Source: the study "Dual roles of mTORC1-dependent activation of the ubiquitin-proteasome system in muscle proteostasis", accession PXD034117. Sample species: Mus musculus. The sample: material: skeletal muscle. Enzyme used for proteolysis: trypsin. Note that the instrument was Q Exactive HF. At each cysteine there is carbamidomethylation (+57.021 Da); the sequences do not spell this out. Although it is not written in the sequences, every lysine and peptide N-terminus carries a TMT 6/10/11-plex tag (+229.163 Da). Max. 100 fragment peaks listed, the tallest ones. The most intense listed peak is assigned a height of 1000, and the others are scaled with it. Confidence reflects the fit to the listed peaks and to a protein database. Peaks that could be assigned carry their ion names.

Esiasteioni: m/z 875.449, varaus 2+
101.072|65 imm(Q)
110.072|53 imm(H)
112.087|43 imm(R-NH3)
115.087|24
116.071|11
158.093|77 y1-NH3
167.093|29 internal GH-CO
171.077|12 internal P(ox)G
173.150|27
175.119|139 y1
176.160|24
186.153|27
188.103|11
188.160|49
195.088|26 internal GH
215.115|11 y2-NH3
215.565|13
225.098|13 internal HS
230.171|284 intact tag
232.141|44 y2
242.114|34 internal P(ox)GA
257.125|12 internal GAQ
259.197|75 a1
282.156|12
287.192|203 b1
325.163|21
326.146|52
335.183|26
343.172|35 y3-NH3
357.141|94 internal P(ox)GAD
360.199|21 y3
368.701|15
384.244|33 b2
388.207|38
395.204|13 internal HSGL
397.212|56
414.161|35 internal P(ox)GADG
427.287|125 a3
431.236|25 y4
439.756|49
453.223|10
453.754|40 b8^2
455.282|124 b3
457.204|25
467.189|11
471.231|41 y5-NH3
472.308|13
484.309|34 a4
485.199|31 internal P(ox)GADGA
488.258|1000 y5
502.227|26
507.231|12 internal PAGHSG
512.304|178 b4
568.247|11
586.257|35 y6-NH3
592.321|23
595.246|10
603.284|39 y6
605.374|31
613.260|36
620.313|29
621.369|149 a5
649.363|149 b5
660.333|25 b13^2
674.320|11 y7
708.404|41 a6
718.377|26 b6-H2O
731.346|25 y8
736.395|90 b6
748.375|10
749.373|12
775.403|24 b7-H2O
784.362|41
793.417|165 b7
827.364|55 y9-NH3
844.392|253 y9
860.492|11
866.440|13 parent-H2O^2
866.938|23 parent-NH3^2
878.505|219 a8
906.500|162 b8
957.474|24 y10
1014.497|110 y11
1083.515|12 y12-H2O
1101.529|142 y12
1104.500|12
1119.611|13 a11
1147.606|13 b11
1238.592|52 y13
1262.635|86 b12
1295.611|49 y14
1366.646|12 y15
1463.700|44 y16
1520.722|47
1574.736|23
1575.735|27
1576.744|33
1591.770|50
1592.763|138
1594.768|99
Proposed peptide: GPAGHSGLP(ox)GADGAQGR
Assignment confidence: 0.90
PTMs: oxidation on P9 | Theoretical neutral mass: 1748.8757 Da | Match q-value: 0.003 | From protein: Collagen type V alpha 3 chain (Col5a3, Q9JLI2) | Residues: 1105-1121 | Protein's organism: Mus musculus | Observed mass: 1748.883 Da